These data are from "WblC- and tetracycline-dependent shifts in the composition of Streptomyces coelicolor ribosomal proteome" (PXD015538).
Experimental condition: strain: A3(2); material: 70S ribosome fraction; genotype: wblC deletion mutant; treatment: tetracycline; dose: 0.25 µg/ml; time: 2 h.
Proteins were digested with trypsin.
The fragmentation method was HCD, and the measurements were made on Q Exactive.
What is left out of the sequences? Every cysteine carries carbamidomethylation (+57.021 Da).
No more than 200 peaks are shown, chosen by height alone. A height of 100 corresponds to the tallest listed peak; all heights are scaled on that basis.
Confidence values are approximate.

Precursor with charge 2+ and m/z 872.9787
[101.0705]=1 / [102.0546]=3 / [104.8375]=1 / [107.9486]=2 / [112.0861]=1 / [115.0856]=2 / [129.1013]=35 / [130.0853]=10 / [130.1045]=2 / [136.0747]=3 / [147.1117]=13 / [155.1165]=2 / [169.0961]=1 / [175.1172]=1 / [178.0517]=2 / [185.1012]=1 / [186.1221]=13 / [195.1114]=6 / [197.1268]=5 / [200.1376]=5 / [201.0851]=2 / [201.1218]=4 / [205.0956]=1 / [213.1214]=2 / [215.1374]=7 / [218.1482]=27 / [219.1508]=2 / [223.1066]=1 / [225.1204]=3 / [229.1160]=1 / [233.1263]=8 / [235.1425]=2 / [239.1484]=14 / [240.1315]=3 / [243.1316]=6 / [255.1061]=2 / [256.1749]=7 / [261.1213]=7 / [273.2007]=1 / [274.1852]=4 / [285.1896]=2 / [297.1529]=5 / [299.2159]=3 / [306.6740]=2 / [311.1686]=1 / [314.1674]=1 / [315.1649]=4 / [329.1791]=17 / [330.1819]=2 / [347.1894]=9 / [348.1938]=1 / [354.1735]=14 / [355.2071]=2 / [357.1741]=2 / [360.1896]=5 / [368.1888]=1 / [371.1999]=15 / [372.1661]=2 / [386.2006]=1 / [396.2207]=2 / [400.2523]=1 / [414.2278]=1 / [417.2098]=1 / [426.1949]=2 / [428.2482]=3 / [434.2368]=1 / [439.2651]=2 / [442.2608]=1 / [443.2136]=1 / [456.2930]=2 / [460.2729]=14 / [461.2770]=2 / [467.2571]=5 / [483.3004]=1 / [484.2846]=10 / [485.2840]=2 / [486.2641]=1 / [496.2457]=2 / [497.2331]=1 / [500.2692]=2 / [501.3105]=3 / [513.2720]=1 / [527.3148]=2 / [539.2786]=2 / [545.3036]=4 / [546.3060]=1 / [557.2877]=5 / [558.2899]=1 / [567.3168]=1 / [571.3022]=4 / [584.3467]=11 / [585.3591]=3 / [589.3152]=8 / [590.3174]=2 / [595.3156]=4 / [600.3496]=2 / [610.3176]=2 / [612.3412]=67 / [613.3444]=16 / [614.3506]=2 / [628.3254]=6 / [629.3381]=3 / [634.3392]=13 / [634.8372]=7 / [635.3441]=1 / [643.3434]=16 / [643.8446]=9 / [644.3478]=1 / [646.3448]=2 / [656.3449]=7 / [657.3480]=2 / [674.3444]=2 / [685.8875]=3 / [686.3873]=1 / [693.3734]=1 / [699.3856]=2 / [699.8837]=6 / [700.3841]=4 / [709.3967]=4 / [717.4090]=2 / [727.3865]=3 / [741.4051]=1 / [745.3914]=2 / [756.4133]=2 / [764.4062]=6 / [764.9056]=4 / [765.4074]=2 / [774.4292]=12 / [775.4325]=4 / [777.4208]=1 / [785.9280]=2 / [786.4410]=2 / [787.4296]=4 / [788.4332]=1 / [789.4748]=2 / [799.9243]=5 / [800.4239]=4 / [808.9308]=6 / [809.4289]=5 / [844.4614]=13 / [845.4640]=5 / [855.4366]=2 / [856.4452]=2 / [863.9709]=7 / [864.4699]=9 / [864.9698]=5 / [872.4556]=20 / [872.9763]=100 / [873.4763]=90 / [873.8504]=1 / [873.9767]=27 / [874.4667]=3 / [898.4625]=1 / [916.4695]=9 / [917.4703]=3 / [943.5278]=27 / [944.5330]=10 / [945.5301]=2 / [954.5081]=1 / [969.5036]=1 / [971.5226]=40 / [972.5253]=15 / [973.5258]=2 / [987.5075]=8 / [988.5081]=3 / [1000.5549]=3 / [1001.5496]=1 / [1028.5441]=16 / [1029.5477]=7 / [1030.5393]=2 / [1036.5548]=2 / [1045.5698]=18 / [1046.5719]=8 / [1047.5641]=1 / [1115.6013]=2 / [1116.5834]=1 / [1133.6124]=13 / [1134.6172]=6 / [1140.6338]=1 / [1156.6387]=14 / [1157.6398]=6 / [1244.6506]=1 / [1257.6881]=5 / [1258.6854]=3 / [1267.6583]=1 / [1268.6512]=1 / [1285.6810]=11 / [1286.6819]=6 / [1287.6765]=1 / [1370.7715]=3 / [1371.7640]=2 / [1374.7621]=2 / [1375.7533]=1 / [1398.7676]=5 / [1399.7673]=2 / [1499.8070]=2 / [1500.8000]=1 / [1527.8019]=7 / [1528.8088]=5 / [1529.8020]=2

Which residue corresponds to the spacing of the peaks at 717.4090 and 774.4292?
Here the gap is 57.0202, a match for glycine (G) with its residue mass of 57.0215.

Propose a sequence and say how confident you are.
VRDLQPYVGKELEAK
Confidence: 0.99

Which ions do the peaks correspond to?
147.1117 = y1 +K | 218.1482 = y2 +A | 347.1894 = y3 +E | 460.2729 = y4 +L | 589.3152 = y5 +E | 717.4090 = y6 +K | 774.4292 = y7 +G | 1036.5548 = y9 +YV | 1133.6124 = y10 +P | 1374.7621 = y12 +LQ | 745.3914 = y13²⁺ +D | 256.1749 = b2 +VR | 371.1999 = b3 +D | 484.2846 = b4 +L | 612.3412 = b5 +Q | 709.3967 = b6 +P | 971.5226 = b8 +YV | 486.2641 = b8²⁺ | 1028.5441 = b9 +G | 1156.6387 = b10 +K | 1285.6810 = b11 +E | 643.3434 = b11²⁺ | 1398.7676 = b12 +L | 699.8837 = b12²⁺ | 1527.8019 = b13 +E | 764.4062 = b13²⁺ | 799.9243 = b14²⁺ +A | 129.1013 = y1-H2O | 130.0853 = y1-NH3 | 200.1376 = y2-H2O | 201.1218 = y2-NH3 | 329.1791 = y3-H2O | 442.2608 = y4-H2O | 571.3022 = y5-H2O | 756.4133 = y7-H2O | 428.2482 = y8-H2O²⁺ | 1115.6013 = y10-H2O | 1116.5834 = y10-NH3 | 1244.6506 = y11-NH3 | 239.1484 = b2-NH3 | 354.1735 = b3-NH3 | 467.2571 = b4-NH3 | 595.3156 = b5-NH3 | 855.4366 = b7-NH3 | 1267.6583 = b11-H2O | 1268.6512 = b11-NH3 | 634.3392 = b11-H2O²⁺ | 456.2930 = a4 | 584.3467 = a5 | 943.5278 = a8 | 1000.5549 = a9 | 1257.6881 = a11 | 1370.7715 = a12 | 1499.8070 = a13 | 863.9709 = precursor-H2O²⁺ | 864.4699 = precursor-NH3²⁺ | 872.9763 = precursor²⁺ | 186.1221 = int(GK) | 201.0851 = int(EA) | 215.1374 = int(EL-CO) | 225.1204 = int(EL-H2O) | 229.1160 = int(DL) | 233.1263 = int(PY-CO) | 243.1316 = int(EL) | 261.1213 = int(PY) | 285.1896 = int(VGK) | 297.1529 = int(GKE-H2O) | 314.1674 = int(LEA) | 315.1649 = int(GKE) | 357.1741 = int(DLQ) | 360.1896 = int(PYV) | 417.2098 = int(PYVG) | 443.2136 = int(ELEA) | 500.2692 = int(KELE) | 513.2720 = int(RDLQ) | 545.3036 = int(PYVGK) | 674.3444 = int(PYVGKE) | 101.0705 = immonium Q | 102.0546 = immonium E | 112.0861 = immonium R-NH3 | 136.0747 = immonium Y | 130.1045 = y1-H2O isotope | 219.1508 = y2 isotope | 330.1819 = y3-H2O isotope | 348.1938 = y3 isotope | 461.2770 = y4 isotope | 485.2840 = b4 isotope | 546.3060 = int(PYVGK) isotope | 590.3174 = y5 isotope | 613.3444 = b5 isotope | 614.3506 = b5 2nd isotope | 634.8372 = b11-H2O²⁺ isotope | 635.3441 = b11-H2O²⁺ 2nd isotope | 643.8446 = b11²⁺ isotope | 644.3478 = b11²⁺ 2nd isotope | 700.3841 = b12²⁺ isotope | 764.9056 = b13²⁺ isotope | 765.4074 = b13²⁺ 2nd isotope | 775.4325 = y7 isotope | 800.4239 = b14²⁺ isotope | 856.4452 = b7-NH3 isotope | 864.9698 = precursor-NH3²⁺ isotope | 873.4763 = precursor²⁺ isotope | 873.9767 = precursor²⁺ 2nd isotope | 944.5330 = a8 isotope | 945.5301 = a8 2nd isotope | 972.5253 = b8 isotope | 973.5258 = b8 2nd isotope | 1001.5496 = a9 isotope | 1029.5477 = b9 isotope | 1134.6172 = y10 isotope | 1157.6398 = b10 isotope | 1258.6854 = a11 isotope | 1286.6819 = b11 isotope | 1287.6765 = b11 2nd isotope | 1371.7640 = a12 isotope | 1399.7673 = b12 isotope | 1500.8000 = a13 isotope | 1528.8088 = b13 isotope | 1529.8020 = b13 2nd isotope